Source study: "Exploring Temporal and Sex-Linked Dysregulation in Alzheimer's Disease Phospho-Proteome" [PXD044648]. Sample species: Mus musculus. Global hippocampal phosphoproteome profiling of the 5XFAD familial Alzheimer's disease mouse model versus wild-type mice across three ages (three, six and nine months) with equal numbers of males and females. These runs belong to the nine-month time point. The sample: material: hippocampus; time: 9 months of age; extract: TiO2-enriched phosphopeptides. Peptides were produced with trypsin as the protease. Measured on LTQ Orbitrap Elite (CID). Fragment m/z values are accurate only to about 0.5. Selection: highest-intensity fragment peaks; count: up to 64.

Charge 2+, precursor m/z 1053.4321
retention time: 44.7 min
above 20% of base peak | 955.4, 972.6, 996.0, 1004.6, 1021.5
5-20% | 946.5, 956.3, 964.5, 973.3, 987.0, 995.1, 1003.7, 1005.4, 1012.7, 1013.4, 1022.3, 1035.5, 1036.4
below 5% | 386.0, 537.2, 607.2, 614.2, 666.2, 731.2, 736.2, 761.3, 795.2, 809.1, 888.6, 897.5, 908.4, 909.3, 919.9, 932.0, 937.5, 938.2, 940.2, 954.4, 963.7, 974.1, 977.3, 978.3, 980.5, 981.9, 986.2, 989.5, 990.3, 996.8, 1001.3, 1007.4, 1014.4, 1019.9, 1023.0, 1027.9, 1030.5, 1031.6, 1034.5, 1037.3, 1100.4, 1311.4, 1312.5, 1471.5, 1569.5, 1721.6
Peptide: NRDVEM[+15.9949]GNS[+79.9663]VIEENEM[+15.9949]K
Probability: 99%
Calculated monoisotopic mass: 2104.8443 Da
Precursor mass error: +2.6 ppm
From protein: Excitatory amino acid transporter 1 (Slc1a3, P56564)
Observed mass: 2104.850 Da
Residues the ladder does not order: N1-E5, M6-V10, N14-K17
Ion assignments:
y4: 537.2
b5: 614.2
y5: 666.2
b13-H3PO4²⁺: 736.2
y6: 795.2
y7: 908.4
y7 13C: 909.3
y8-H2O: 989.5
b9-H3PO4: 1001.3
precursor-H3PO4²⁺: 1004.6
b10-H3PO4: 1100.4
b11: 1311.4
b11 13C: 1312.5